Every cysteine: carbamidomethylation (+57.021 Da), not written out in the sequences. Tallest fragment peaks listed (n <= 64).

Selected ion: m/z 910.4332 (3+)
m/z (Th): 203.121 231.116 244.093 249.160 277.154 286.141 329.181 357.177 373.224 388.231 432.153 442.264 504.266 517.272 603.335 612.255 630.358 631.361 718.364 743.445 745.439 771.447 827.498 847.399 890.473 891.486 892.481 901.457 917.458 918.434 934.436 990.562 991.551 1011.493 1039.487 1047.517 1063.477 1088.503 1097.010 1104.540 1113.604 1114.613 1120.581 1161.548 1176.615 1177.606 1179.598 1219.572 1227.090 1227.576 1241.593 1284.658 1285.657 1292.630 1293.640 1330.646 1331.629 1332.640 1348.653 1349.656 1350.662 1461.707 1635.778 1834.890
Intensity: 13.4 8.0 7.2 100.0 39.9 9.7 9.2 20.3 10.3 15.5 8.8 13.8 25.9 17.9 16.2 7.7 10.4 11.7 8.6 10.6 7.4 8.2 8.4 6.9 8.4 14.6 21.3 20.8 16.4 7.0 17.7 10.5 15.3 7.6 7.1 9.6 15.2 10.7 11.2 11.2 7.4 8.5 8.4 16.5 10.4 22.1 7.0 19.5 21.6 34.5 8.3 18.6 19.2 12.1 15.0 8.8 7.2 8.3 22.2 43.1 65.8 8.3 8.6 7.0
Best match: YIMDNASTPFKLEGVESEDVKDEL [firm]
Calculated monoisotopic mass: 2728.2789 Da | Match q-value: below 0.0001 | Source protein: Protein disulfide-isomerase (Pdi3, D7FM90) | Species: Ectocarpus siliculosus | Measured neutral mass: 2728.278 Da
Fragment assignments: a2 249.16, b2 277.15, STP internal 286.14, PFK internal 373.22, MDNA internal 432.15, y4 504.27, y5 603.34, y6 718.36, y7 847.40, y16^2+ 917.46, y8 934.44, y18^2+ 1011.49, y9 1063.48, y21^2+ 1161.55, y11 1219.57, y22^2+ 1227.09, y13 1461.71
Probable second peptide in the scan: IADGLGDGEVM[Oxidation]LLENVR, charge 2, m/z 908.96; its peaks: b4 357.18, y3 388.23, y4 517.27, y5 630.36, y6 743.45, y7 890.47

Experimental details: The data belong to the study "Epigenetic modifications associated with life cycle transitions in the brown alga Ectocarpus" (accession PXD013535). Sample from Ectocarpus siliculosus. Sample conditions: strain: Ec32; material: histones from isolated nuclei; extract: acid-extracted histones, SDS-PAGE gel band, protease digest. Peptides were produced with trypsin as the protease. Note that the data were acquired on Q Exactive HF-X with HCD fragmentation.